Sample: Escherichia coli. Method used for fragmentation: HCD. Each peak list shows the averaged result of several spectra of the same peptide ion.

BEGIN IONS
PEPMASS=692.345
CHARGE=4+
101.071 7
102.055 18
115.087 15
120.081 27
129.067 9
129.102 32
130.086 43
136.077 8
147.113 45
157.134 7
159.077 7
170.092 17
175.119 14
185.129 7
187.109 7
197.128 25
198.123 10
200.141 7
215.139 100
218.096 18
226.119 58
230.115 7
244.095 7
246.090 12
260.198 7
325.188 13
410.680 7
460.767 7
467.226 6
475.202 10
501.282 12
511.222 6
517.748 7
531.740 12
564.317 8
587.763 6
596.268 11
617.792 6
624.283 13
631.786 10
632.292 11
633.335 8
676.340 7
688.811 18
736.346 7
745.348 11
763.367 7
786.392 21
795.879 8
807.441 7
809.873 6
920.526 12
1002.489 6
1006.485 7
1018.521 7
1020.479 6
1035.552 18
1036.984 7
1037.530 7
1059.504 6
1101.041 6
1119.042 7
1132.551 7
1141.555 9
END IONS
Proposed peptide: EIPQVAGSLEEALNELDLDREFLK plus a potassium ion in place of a proton (+37.956 Da), site not determined - uncertain, 60%
Fragment assignments: 147.11: y(1) | 260.20: y(2) | 807.44: y(6) | 920.53: y(7) | 460.77: y(7)++ | 1035.55: y(8) | 129.10: y(1)-H2O | 130.09: y(1)-NH3 | 1018.52: y(8)-NH3 | 1037.53: y(18)-NH3++ | 325.19: int(PQV) | 101.07: Q immonium | 102.06: E immonium | 120.08: F immonium